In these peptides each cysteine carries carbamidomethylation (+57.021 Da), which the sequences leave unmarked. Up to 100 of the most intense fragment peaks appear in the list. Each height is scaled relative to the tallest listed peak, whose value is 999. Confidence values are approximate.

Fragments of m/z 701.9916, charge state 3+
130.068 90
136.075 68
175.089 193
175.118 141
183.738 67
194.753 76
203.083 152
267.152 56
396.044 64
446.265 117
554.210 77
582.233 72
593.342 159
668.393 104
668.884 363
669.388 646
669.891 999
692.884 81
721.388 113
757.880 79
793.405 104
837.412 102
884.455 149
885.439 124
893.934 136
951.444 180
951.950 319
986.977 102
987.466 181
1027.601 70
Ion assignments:
- y1, 175.118
- y4, 446.265
- y5, 593.342
- y6, 721.388
- y7, 884.455
- y13²⁺, 757.880
- y14²⁺, 793.405
- y16²⁺, 893.934
- y17²⁺, 951.444
- y18²⁺, 986.977
- b2, 203.083
- b11²⁺, 554.210
- y16-NH3²⁺, 885.439
- a2, 175.089
- immonium Y, 136.075
- y17²⁺ M+1, 951.950
Rank 1: MADNSAGHAHDIYQFAISR
Estimated probability: 0.99
Next best: -
Modified residues: none | Elemental formula: C90H134N28O29S | Precursor error: -3.0 ppm | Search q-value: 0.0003 | Taxon: Caenorhabditis elegans | Precursor neutral mass: 2102.953 Da | Stretches of unproven order: N4-S5, G7-D11, A16-S18

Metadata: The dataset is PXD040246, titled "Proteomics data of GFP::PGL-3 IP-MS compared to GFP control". The sample was taken from Caenorhabditis elegans. Sample details: material: embryos; treatment: heat stress (26 °C); extract: GFP-Trap immunoprecipitation. Protein cleavage by trypsin. The fragmentation method was HCD, and the measurements were made on Orbitrap Exploris 480.